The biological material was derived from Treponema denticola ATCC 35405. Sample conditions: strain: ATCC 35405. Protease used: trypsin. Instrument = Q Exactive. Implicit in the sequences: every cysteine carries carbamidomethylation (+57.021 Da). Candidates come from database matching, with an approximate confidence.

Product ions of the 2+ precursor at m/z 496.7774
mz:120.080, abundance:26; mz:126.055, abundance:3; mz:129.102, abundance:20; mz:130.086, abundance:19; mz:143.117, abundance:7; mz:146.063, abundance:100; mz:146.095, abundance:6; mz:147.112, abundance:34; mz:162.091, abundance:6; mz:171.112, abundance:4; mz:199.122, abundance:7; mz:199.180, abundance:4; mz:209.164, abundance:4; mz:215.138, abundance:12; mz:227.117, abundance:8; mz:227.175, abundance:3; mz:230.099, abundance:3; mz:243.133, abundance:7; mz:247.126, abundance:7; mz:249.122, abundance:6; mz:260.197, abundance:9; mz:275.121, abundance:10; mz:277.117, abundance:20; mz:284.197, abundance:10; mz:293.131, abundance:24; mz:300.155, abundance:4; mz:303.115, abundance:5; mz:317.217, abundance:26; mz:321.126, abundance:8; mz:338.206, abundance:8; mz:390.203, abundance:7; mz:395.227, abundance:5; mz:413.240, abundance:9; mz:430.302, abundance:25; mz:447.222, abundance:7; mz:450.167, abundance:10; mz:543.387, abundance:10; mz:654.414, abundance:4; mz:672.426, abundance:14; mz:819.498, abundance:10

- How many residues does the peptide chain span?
  Length: 8 residues.

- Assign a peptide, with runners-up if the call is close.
  [Delta:H(2)C(2)]-M[Oxidation]FEILGIK
Estimated probability: 90%

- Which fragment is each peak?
  120.080 = immonium F, 129.102 = y1-18, 130.086 = y1-17, 143.117 = int(LG-28), 146.063 = a1, 147.112 = y1, 171.112 = int(LG), 199.180 = int(IL-28), 215.138 = int(EI-28), 227.175 = int(IL), 243.133 = int(EI), 249.122 = int(FE-28), 260.197 = y2, 277.117 = int(FE), 284.197 = int(ILG), 293.131 = a2, 303.115 = b2-18, 317.217 = y3, 321.126 = b2, 390.203 = int(FEI), 413.240 = int(EILG), 430.302 = y4, 450.167 = b3, 543.387 = y5, 654.414 = y6-18, 672.426 = y6, 819.498 = y7

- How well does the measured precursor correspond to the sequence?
  theoretical_mz=496.7779; error=-1.0 ppm.

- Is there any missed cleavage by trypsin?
  No, none.

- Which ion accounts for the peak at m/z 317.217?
  The signal at m/z 317.217 corresponds to y3, namely the last 3 residues (GIK), charge 1+.